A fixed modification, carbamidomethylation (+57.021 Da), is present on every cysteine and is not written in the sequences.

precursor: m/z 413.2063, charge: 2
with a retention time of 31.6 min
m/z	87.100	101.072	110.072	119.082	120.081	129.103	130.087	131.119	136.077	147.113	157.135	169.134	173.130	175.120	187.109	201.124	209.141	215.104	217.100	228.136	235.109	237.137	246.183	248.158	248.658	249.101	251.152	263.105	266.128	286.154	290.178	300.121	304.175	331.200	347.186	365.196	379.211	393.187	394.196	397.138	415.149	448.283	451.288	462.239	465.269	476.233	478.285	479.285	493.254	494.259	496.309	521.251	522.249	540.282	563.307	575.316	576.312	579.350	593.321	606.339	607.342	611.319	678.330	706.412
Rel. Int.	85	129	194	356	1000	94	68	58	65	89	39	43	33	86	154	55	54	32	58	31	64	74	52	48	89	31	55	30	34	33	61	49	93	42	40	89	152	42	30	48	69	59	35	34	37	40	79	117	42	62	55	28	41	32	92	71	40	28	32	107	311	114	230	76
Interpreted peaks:
ion	m/z
y1	147.113
y2	246.183
y4	448.283
y5	563.307
y6	678.330
b2	263.105
y1-H2O	129.103
y1-NH3	130.087
a2	235.109
imm. F	120.081
Matches:
  FDDTTVK [0.95]
Modified residues: none | Calculated monoisotopic mass: 824.3916 Da | Intensity explained: 31% | Backbone bonds with an ion: 5 of 6 | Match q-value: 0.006 | From protein: small monomeric GTPase (733058, Q19N36) | Taxon: Bombyx mori | Precursor neutral mass: 824.398 Da | Residues the ladder does not order: none

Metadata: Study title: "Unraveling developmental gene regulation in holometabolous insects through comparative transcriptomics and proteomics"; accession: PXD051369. The sample is from Bombyx mori. Conditions of this sample: material: whole animal; time: egg, freshly laid (white); stage: egg. Cleaved with trypsin. These are HCD spectra acquired on Orbitrap Exploris 480.